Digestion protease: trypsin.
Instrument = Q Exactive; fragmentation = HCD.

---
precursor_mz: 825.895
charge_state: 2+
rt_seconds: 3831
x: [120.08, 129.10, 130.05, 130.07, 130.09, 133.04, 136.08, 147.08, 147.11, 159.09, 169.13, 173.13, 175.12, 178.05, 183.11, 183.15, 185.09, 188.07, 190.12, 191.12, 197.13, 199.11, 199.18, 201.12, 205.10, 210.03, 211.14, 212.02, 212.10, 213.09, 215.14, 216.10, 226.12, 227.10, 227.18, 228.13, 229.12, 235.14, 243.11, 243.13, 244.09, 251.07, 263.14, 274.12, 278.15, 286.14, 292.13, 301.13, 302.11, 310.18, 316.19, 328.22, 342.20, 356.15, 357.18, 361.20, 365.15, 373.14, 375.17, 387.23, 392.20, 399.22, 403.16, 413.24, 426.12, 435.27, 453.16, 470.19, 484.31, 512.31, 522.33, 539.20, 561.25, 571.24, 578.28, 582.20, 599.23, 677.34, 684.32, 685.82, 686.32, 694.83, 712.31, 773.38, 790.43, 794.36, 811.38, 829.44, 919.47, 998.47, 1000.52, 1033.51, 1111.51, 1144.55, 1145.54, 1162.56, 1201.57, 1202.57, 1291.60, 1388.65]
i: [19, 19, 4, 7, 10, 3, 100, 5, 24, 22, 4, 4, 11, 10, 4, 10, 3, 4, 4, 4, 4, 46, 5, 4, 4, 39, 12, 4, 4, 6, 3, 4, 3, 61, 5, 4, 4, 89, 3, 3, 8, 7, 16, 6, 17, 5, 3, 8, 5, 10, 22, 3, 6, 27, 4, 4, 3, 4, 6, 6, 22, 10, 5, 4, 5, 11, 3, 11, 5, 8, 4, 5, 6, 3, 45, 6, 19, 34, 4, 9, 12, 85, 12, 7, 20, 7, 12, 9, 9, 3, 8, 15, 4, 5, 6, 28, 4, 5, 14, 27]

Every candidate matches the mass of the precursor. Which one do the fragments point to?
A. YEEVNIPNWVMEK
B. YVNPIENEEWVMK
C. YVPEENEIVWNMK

C fits best. Matched b and y ions per candidate: 2 for A, 5 for B and 13 for C.

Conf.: 0.99
Labelled peaks: 129.10 (y1-H2O); 130.09 (y1-NH3); 136.08 (Y immonium); 147.11 (y1); 159.09 (W immonium); 169.13 (int. VP-CO); 197.13 (int. VP); 199.11 (int. PE-CO); 215.14 (int. EI-CO); 216.10 (int. EN-CO); 227.10 (int. PE); 235.14 (a2); 243.13 (int. EI); 244.09 (int. EN); 263.14 (b2); 278.15 (y2); 301.13 (int. WN); 342.20 (int. EIV); 356.15 (int. PEE); 357.18 (int. NEI); 373.14 (int. EEN); 375.17 (y3-NH3); 392.20 (y3); 470.19 (int. PEEN); 561.25 (y4-NH3); 578.28 (y4); 599.23 (int. PEENE); 677.34 (y5); 685.82 (y11-H2O^2); 686.32 (y11-NH3^2); 694.83 (y11^2); 712.31 (int. PEENEI); 790.43 (y6); 919.47 (y7); 1033.51 (y8); 1144.55 (y9-H2O); 1162.56 (y9); 1291.60 (y10); 1388.65 (y11)